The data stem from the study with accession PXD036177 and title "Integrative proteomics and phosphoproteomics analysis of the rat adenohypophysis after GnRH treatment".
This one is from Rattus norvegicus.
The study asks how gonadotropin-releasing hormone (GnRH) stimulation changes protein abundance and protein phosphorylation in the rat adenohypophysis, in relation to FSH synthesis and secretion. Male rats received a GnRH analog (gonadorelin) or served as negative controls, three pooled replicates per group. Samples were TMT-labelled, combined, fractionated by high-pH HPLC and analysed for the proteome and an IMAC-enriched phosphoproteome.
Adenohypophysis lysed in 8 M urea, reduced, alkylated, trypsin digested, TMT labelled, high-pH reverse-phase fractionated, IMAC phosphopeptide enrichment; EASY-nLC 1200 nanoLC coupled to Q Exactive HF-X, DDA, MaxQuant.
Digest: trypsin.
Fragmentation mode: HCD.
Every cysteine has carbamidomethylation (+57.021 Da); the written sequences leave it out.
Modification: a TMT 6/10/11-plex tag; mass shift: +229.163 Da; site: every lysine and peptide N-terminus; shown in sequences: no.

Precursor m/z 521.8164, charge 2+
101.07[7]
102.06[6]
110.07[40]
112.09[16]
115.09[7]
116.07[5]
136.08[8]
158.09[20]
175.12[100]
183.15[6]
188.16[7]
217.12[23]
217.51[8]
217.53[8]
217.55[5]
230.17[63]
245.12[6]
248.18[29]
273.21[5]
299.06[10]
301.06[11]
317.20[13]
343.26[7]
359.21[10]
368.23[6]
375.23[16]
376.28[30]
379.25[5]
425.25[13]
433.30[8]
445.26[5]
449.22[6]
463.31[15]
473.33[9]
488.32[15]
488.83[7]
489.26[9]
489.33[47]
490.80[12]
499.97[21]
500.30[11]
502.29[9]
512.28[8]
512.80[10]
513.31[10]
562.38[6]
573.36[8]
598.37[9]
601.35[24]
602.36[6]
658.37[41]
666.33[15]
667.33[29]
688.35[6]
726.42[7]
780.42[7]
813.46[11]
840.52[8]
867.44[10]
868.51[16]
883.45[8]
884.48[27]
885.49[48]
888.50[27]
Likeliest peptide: SQGVGPIR (99%)
Mods: only the fixed ones
Molecular formula: C42[13C]4H80N13[15N]O13
Theoretical neutral mass: 1041.6134 Da
Error: +4.7 ppm
Explained intensity: 36%
Bond coverage: 6 of 7
Protein match: Golgi-associated PDZ and coiled-coil motif-containing protein (Gopc, A0A8I5ZTW6)
Location: 281-288
Organism: Rattus norvegicus
Measured neutral mass: 1041.618 Da
Matched peaks:
101.07[7] Q immonium
102.06[6] unassigned
110.07[40] unassigned
112.09[16] R-NH3 immonium
115.09[7] unassigned
116.07[5] unassigned
136.08[8] unassigned
158.09[20] y1-NH3+
175.12[100] y1+
183.15[6] unassigned
188.16[7] unassigned
217.12[23] unassigned
217.51[8] unassigned
217.53[8] unassigned
217.55[5] unassigned
230.17[63] tag ion
245.12[6] unassigned
248.18[29] unassigned
273.21[5] unassigned
299.06[10] unassigned
301.06[11] unassigned
317.20[13] b1+
343.26[7] unassigned
359.21[10] unassigned
368.23[6] y3-NH3+
375.23[16] unassigned
376.28[30] unassigned
379.25[5] unassigned
425.25[13] y4-NH3+
433.30[8] unassigned
445.26[5] b2+
449.22[6] unassigned
463.31[15] unassigned
473.33[9] unassigned
488.32[15] unassigned
488.83[7] unassigned
489.26[9] unassigned
489.33[47] unassigned
490.80[12] unassigned
499.97[21] unassigned
500.30[11] unassigned
502.29[9] b3+
512.28[8] unassigned
512.80[10] unassigned
513.31[10] unassigned
562.38[6] unassigned
573.36[8] a4+
598.37[9] y6+
601.35[24] b4+
602.36[6] unassigned
658.37[41] b5+
666.33[15] unassigned
667.33[29] unassigned
688.35[6] unassigned
726.42[7] y7+
780.42[7] unassigned
813.46[11] unassigned
840.52[8] a7+
867.44[10] unassigned
868.51[16] b7+
883.45[8] unassigned
884.48[27] unassigned
885.49[48] unassigned
888.50[27] unassigned